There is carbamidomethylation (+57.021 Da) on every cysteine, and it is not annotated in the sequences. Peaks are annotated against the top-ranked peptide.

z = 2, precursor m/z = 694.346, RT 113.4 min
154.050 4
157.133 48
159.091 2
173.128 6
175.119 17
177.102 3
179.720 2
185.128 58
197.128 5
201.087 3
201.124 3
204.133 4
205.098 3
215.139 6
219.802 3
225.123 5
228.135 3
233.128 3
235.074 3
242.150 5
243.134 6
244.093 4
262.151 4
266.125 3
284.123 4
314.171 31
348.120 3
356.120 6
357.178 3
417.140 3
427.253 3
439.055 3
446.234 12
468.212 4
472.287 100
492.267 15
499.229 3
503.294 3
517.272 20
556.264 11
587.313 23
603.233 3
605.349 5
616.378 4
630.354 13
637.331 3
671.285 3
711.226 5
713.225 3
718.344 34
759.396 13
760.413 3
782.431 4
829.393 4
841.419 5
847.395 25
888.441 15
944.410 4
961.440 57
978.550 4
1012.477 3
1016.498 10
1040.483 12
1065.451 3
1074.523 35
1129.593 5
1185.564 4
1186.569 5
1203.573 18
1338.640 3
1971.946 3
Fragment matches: 175.119 y1 +R, 262.151 y2 +S, 472.287 y4 +PL, 587.313 y5 +D, 847.395 y7 +EM, 961.440 y8 +N, 1074.523 y9 +L, 1203.573 y10 +E, 185.128 b2 +AL, 314.171 b3 +E, 427.253 b4 +L, 829.393 y7-H2O, 944.410 y8-NH3, 1185.564 y10-H2O, 157.133 a2, 173.128 int(LS-CO), 201.124 int(LS), 215.139 int(LE-CO), 225.123 int(LE-H2O), 228.135 int(LN), 243.134 int(LE), 244.093 int(NE), 357.178 int(ELN), 1186.569 y10-H2O iso1
Top candidate: ALELNEMDPLSR (99%)
Mods: none
Calculated mass: 1386.6813 Da
Cleavages seen: 8 of 11
Neutral mass: 1386.677 Da
Peptide ends: one end was not made by the enzyme

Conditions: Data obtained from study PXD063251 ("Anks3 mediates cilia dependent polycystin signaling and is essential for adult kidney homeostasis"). The sample is from Mus musculus. Sample conditions: strain: Pkd1 flox/flox; Pax8rtTA; TetOCre; material: primary kidney cell culture; extract: anti-Anks3 immunoprecipitate, 75 kDa gel band. Enzyme used for proteolysis: trypsin. Instrument for these spectra: Q Exactive Plus.